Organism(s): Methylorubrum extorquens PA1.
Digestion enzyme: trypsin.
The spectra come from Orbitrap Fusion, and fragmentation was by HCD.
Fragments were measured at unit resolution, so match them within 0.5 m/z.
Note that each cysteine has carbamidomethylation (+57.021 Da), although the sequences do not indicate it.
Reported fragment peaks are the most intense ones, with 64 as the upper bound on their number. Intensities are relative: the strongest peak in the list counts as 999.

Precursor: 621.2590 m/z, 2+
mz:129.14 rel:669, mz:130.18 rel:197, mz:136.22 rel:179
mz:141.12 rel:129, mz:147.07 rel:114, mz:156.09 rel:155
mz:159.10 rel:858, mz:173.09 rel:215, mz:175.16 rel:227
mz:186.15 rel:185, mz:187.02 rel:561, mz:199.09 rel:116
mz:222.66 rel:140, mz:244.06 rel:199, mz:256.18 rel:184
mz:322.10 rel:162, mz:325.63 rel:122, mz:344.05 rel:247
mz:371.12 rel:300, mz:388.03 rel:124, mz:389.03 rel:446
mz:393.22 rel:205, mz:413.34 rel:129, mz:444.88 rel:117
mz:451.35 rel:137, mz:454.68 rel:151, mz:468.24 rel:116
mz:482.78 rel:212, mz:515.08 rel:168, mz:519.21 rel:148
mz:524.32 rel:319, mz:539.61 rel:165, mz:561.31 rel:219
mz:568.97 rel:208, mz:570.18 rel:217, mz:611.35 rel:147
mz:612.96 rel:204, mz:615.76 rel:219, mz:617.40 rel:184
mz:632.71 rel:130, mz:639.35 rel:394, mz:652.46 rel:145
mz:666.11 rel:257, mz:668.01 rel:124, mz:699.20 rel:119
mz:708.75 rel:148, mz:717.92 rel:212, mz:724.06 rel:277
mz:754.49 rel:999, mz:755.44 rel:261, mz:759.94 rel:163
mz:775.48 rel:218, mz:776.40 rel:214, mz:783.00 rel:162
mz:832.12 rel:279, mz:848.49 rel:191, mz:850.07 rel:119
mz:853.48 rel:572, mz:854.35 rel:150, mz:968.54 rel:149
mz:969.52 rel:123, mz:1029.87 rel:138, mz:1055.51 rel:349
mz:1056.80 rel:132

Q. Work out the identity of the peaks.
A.
175.16 y1
322.10 y2
393.22 y3
524.32 y4
639.35 y5
754.49 y6
853.48 y7
968.54 y8
1055.51 y9
187.02 b2
389.03 b4
256.18 b3-H2O
371.12 b4-H2O
159.10 a2
755.44 y6 iso1
854.35 y7 iso1

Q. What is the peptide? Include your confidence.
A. {"DASDVDDMAFR": "very strong, 99%"}

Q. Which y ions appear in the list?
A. y1, y2, y3, y4, y5, y6, y7, y8 and y9.